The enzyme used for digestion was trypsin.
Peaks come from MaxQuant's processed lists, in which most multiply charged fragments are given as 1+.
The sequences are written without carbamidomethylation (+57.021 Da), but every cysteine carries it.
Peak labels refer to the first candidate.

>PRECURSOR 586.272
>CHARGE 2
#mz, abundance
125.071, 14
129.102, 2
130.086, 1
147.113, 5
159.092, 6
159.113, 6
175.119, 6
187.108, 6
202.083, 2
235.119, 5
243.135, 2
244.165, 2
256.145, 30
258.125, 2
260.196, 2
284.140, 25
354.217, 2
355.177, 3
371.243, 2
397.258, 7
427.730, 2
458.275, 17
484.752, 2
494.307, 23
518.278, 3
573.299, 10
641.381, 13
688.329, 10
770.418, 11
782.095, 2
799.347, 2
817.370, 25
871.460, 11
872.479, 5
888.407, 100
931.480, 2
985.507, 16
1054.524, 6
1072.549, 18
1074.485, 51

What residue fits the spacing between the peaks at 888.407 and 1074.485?
The gap comes to 186.078. The residue that fits is tryptophan (W), residue mass 186.079.

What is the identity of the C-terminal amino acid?
R = arginine.

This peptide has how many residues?
Length: 10 residues.

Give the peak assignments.
175.119 [y1 +R]; 371.243 [y3 +PV]; 458.275 [y4 +S]; 573.299 [y5 +D]; 688.329 [y6 +D]; 817.370 [y7 +E]; 888.407 [y8 +A]; 1074.485 [y9 +W]; 284.140 [b2 +PW]; 355.177 [b3 +A]; 354.217 [y3-NH3]; 256.145 [a2]; 258.125 [internal-WA]; 159.092 [imm. W]

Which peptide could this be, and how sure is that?
PWAEDDSPVR
Conf.: 0.99

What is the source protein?
Protein disulfide-isomerase A5 (LOC113493919, A0A7E5VHF2, Trichoplusia ni), residues 401 to 410.

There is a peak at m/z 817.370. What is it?
m/z 817.370 = y7; the last 7 residues (EDDSPVR), charge 1+.

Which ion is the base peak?
The peak at m/z 888.407 is y8: the last 8 residues (AEDDSPVR), charge 1+.